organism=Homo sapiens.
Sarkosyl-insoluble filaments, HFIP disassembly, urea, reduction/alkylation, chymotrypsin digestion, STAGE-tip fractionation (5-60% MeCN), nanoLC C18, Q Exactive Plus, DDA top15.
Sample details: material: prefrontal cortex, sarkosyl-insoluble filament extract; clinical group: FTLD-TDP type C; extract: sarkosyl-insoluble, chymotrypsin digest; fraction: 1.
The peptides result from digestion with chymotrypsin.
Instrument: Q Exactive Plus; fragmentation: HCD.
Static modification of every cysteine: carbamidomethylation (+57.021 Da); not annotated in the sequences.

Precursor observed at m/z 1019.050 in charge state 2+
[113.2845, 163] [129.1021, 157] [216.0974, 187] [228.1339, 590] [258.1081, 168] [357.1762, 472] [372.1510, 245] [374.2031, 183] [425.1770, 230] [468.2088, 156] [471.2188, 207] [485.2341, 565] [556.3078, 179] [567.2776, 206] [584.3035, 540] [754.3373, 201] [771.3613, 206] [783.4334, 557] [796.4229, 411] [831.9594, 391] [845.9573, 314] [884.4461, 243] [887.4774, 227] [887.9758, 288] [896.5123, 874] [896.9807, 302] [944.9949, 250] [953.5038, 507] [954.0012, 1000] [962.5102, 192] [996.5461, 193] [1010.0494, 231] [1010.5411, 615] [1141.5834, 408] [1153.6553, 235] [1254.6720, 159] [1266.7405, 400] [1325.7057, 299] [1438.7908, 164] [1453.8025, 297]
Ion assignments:
ion	m/z
y7+	771.3613
y8+	884.4461
y10+	1141.5834
y11+	1254.6720
y12+	1325.7057
y13+	1453.8025
y17++	962.5102
b2+	228.1339
b3+	357.1762
b4+	485.2341
b5+	584.3035
b7+	783.4334
b8+	896.5123
b10+	1153.6553
b11+	1266.7405
b13+	1438.7908
b14++	796.4229
b15++	845.9573
b17++	953.5038
y7-NH3+	754.3373
y15-H2O++	831.9594
y16-NH3++	896.9807
y17-NH3++	954.0012
b4-NH3+	468.2088
b5-NH3+	567.2776
b16-H2O++	887.4774
b16-NH3++	887.9758
b17-NH3++	944.9949
a5+	556.3078
precursor-H2O++	1010.0494
precursor-NH3++	1010.5411
int(TN)	216.0974
int(EQ)	258.1081
int(NEQ)	372.1510
int(GDH[Oxidation]V)	425.1770
int(NEQV)	471.2188
Plausible peptides:
  LNEQVKAIKELGDH[Oxidation]VTNL: high, 90%
Mods: oxidation on H14
Chemical formula: C88H149N25O30
Calculated mass: 2036.0902 Da
Share of listed intensity explained: 95%
Order not fixed by the main ion series: K9-E10, G12-D13, T16-N17